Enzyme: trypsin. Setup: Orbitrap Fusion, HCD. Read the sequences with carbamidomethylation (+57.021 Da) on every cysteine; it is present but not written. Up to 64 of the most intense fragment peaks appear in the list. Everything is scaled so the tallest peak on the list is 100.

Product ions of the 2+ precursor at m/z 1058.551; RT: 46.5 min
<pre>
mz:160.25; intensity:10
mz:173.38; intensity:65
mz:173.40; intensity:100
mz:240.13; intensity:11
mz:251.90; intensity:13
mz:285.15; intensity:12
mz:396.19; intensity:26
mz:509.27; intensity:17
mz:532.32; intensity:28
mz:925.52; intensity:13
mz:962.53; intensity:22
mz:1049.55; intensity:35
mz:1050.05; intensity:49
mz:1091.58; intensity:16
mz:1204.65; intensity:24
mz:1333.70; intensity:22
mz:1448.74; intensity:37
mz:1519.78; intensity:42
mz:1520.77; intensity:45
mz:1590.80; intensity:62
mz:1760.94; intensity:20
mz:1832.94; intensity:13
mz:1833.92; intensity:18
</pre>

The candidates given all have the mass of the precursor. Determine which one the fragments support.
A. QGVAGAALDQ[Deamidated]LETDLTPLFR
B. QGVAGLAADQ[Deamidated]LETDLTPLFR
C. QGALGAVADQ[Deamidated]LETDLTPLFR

B

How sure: confident
Fragment matches:
285.15  b3+
396.19  b5-NH3+
509.27  b6-NH3+
532.32  y4+
962.53  y8+
1049.55  p-H2O++
1050.05  p-NH3++
1091.58  y9+
1204.65  y10+
1333.70  y11+
1448.74  y12+
1519.78  y13+
1520.77  y13+ isotope
1590.80  y14+
1760.94  y16+